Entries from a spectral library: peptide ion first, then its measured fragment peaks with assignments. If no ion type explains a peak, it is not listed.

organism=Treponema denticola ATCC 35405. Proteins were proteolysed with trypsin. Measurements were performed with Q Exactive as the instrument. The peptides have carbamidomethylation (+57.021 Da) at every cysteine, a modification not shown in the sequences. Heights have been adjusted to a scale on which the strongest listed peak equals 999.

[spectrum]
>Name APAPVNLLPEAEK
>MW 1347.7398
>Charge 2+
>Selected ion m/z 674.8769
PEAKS
(129.102,341) "y1-18" / (130.086,182) "y1-17" / (141.102,575) "a2" / (147.113,238) "y1" / (169.097,827) "b2"
(169.134,452) "PV-28 internal" / (197.128,201) "PV internal" / (199.107,66) "PE-28 internal" / (200.139,53) "NL-28 internal" / (214.119,49) "VN internal"
(222.124,92) "b3-18" / (227.102,161) "PE internal" / (228.134,110) "NL internal" / (240.134,219) "b3" / (258.144,118) "y2-18"
(268.165,40) "APV internal" / (276.156,68) "y2" / (298.140,142) "PEA internal" / (311.171,324) "PVN internal" / (327.203,50) "VNL internal"
(341.219,72) "NLL internal" / (347.193,191) "y3" / (365.221,55) "PAPV internal" / (382.209,45) "APVN internal" / (424.256,276) "PVNL internal"
(427.182,180) "PEAE internal" / (476.234,41) "y4" / (537.341,83) "PVNLL internal" / (555.275,53) "y5-18" / (573.288,999) "y5"
(686.372,185) "y6" / (799.456,83) "y7" / (913.501,256) "y8" / (1012.570,93) "y9" / (1109.625,119) "y10"
P(correct): 99%